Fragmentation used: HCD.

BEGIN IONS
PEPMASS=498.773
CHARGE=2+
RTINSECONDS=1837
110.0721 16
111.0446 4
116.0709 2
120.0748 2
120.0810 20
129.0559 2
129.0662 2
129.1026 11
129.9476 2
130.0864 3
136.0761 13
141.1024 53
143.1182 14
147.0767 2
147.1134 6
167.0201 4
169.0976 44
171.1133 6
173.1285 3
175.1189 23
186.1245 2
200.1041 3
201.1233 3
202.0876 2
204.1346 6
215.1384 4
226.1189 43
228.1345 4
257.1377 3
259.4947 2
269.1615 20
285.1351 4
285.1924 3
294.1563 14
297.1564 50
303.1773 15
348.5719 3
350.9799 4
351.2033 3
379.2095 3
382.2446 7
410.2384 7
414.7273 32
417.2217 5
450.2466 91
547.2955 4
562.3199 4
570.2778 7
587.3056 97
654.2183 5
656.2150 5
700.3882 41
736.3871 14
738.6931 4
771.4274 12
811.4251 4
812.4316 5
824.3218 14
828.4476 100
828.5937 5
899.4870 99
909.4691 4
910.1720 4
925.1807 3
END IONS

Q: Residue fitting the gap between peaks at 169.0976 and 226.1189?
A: Subtraction gives 57.0213, which matches the residue mass of glycine (G) (57.0215).

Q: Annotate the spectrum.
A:
175.1189 → y1
303.1773 → y2
450.2466 → y3
587.3056 → y4
294.1563 → y4^2
700.3882 → y5
771.4274 → y6
828.4476 → y7
414.7273 → y7^2
899.4870 → y8
169.0976 → b2
226.1189 → b3
297.1564 → b4
410.2384 → b5
547.2955 → b6
570.2778 → y4-17
811.4251 → y7-17
141.1024 → a2
269.1615 → a4
382.2446 → a5
129.0662 → internal-AG
200.1041 → internal-AGA
257.1377 → internal-HF-28
285.1351 → internal-HF
379.2095 → internal-GAIH
110.0721 → Imm-H
120.0810 → Imm-F

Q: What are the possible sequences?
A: PAGAIHFQR
Estimated confidence: 99%

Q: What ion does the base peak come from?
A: Identity of m/z 828.4476: y7 - the last 7 residues (GAIHFQR), charge 1+.

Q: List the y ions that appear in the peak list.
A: y1, y2, y3, y4, y5, y6, y7 and y8.